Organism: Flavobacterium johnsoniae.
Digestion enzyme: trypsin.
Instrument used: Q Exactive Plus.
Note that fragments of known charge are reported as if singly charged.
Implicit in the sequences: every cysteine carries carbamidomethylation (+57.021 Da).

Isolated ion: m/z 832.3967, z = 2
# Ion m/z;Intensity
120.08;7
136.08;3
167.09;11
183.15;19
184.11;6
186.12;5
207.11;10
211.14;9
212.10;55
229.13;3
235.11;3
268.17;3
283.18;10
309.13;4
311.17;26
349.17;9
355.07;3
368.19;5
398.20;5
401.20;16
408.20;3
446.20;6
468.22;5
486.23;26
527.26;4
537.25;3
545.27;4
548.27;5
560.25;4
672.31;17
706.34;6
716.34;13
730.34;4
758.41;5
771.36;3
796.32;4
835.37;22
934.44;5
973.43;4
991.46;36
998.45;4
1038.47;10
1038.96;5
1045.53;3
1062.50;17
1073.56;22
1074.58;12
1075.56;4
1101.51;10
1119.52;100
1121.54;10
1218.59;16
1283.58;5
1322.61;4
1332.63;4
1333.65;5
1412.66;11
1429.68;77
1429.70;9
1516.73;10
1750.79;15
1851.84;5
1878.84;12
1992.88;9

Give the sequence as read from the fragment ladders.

Precursor (2+) at m/z 832.3967: neutral mass 1662.779 Da.

In the y series, reading runs from the C-terminus and begins at water plus a proton (19.018):
y 349.17: +330.15 = a gap, not read here
y 486.23: +137.06 = H
y 672.31: +186.08 = W
y 835.37: +163.06 = Y
y 934.44: +99.07 = V
y 991.46: +57.02 = G
y 1062.50: +71.04 = A
y 1119.52: +57.02 = G
y 1218.59: +99.07 = V
y 1332.63: +114.04 = N
y 1429.68: +97.05 = P
y 1516.73: +87.05 = S
MH+ exceeds the last y ion by 147.06, corresponding to F

b ions read from the N-terminal end; the starting point is a proton (1.007):
b2 235.11: +234.10 = maybe A + Y, or F + S, or H + P; order not shown
b4 446.20: +211.09 = maybe N + P; order not shown
b5 545.27: +99.07 = V

Combined: FSPNVGAGVYWH[330.15]. These steps give only the mass of each gap.

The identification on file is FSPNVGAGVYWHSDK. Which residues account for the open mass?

Gap 330.15 -> SDK (330.154)
Whole peptide: calculated 1662.779 Da, measured 1662.779.

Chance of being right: 99%
Peaks accounted for:
349.17	y3
486.23	y4
672.31	y5
835.37	y6
934.44	y7
991.46	y8
1062.50	y9
1119.52	y10
1218.59	y11
1332.63	y12
1429.68	y13
1516.73	y14
235.11	b2
446.20	b4
545.27	b5
468.22	y4-H2O
1101.51	y10-H2O
1412.66	y13-NH3
706.34	y13-H2O++
527.26	b5-H2O
207.11	a2
184.11	int PN-CO
212.10	int PN
311.17	int PNV
368.19	int PNVG
398.20	int SPNV
120.08	immonium F
136.08	immonium Y